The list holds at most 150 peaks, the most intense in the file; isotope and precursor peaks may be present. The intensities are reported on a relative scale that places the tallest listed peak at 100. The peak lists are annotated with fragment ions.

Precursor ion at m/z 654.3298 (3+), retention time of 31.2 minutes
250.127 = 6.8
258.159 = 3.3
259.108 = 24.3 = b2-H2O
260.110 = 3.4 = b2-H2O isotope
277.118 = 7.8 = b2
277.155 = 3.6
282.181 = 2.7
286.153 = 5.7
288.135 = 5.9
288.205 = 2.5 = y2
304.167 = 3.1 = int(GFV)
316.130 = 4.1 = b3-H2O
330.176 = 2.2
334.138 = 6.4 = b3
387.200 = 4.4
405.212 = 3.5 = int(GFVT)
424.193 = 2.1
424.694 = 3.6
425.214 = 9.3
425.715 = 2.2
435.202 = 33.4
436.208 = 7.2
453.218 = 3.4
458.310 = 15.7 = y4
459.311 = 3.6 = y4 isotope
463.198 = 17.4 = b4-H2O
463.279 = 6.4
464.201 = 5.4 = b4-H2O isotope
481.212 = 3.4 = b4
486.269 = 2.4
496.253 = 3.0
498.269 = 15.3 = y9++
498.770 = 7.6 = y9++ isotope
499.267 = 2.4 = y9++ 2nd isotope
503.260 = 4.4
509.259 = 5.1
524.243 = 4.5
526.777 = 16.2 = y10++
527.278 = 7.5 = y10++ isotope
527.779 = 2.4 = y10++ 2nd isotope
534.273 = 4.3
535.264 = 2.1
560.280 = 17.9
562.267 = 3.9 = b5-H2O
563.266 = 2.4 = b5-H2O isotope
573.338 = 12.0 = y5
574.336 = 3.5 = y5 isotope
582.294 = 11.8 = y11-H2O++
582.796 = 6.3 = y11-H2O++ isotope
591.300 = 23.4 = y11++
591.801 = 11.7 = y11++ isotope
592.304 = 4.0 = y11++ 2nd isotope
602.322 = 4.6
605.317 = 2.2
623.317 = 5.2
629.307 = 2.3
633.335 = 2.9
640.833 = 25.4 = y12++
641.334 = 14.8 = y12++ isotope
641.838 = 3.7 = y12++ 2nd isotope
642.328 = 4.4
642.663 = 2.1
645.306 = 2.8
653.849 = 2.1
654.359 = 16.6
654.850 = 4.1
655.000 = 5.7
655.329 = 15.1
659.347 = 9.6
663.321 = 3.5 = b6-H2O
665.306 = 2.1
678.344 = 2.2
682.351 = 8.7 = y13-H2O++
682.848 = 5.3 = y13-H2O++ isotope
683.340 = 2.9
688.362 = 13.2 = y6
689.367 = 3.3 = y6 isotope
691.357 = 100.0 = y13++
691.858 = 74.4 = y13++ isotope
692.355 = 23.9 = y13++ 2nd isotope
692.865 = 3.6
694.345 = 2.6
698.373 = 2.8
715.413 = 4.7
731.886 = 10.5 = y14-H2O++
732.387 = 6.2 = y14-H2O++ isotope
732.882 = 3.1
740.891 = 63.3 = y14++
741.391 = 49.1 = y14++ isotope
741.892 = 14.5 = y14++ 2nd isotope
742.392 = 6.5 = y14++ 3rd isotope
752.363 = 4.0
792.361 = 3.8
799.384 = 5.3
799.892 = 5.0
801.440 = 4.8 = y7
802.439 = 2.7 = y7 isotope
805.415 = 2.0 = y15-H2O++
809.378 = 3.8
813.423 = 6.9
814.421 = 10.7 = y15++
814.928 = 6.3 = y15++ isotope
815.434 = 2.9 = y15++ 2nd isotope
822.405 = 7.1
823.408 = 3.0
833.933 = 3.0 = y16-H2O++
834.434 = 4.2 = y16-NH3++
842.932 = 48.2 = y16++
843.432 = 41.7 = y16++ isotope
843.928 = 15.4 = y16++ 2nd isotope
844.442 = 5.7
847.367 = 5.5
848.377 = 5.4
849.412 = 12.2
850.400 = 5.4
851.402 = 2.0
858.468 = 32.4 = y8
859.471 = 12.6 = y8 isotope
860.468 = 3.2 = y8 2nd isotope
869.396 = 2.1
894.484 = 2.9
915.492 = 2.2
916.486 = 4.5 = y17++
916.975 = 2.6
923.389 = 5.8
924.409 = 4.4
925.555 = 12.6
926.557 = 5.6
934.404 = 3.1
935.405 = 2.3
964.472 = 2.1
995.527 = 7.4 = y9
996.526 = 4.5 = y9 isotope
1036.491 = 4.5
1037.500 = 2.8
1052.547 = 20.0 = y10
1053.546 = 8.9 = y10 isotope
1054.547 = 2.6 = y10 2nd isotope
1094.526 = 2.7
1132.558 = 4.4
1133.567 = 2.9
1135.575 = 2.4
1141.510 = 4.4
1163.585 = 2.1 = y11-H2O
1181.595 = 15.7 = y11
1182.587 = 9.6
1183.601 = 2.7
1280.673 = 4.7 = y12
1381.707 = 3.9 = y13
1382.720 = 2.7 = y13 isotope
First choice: EFGFVTVEGHGIDDGLIR
Probability correct: 0.99
Chemical formula: C88H133N23O28
Calculated monoisotopic mass: 1959.9690 Da
Mass error: -0.7 ppm
Backbone bonds with an ion: 15 of 17
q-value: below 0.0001
From protein: 2-oxoglutarate-dependent ethylene/succinate-forming enzyme (MXAN_1466, Q1DCA0)
Position in protein: 37-54
Organism: Myxococcus xanthus
Neutral mass: 1959.968 Da
Probably co-isolated: NAHSATTWSGQYVGGAEAR [z=3] - 503.260 -> y5, 560.280 -> y6, 659.347 -> y7, 822.405 -> y8, 869.396 -> b8, 1094.526 -> y11, 1141.510 -> b11

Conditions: Sample source (organism): Myxococcus xanthus DK 1622. Sample conditions: strain: DK1622 background; material: cells. Digestion protease: trypsin. Acquisition details: instrument Orbitrap Exploris 480, fragmentation HCD.